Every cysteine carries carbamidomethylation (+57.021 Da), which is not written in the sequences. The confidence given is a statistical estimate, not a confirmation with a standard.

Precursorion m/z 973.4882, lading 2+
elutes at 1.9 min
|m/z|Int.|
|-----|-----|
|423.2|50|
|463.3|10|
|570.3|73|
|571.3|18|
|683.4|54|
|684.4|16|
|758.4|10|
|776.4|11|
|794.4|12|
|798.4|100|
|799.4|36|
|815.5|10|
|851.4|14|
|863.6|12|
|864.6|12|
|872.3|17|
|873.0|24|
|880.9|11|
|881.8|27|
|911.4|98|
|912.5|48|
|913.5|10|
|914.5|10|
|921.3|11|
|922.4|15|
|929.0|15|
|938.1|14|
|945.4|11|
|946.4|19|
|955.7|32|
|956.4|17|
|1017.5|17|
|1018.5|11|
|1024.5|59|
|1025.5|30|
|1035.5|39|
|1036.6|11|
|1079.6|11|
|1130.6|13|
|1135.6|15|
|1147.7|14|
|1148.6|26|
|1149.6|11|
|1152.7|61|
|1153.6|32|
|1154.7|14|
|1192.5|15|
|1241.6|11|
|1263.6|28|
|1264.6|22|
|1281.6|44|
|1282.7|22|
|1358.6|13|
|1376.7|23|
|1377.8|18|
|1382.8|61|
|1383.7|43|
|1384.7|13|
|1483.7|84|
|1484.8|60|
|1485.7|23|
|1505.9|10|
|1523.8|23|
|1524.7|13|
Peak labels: 423.2 -> y3 +FEK | 570.3 -> y4 +F | 683.4 -> y5 +L | 798.4 -> y6 +D | 911.4 -> y7 +L | 1024.5 -> y8 +I | 1152.7 -> y9 +Q | 1281.6 -> y10 +E | 1382.8 -> y11 +T | 1483.7 -> y12 +T | 938.1 -> y15^2+ +LDY | 463.3 -> b4 | 794.4 -> b7 +TTE | 922.4 -> b8 +Q | 1035.5 -> b9 +I | 1148.6 -> b10 +L | 1263.6 -> b11 +D | 1376.7 -> b12 +L | 1523.8 -> b13 +F | 776.4 -> b7-H2O | 1017.5 -> b9-H2O | 1130.6 -> b10-H2O | 1358.6 -> b12-H2O | 571.3 -> y4 13C | 684.4 -> y5 13C | 799.4 -> y6 13C | 912.5 -> y7 13C | 1025.5 -> y8 13C | 1036.6 -> b9 13C | 1149.6 -> b10 13C | 1153.6 -> y9 13C | 1282.7 -> y10 13C | 1377.8 -> b12 13C | 1383.7 -> y11 13C | 1484.8 -> y12 13C | 1524.7 -> b13 13C
First choice: ALDYTTEQILDLFFEK [almost certain]
Monoisotopic mass: 1944.9721 Da | Measured neutral mass: 1944.962 Da | Residues whose order the peaks leave open: L2-Y4, F14-K16

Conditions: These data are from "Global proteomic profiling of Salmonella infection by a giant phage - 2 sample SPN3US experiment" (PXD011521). Digestion was done with trypsin. The measurements were made on LTQ Orbitrap Velos. MS2 resolution: low (0.5 m/z tolerance).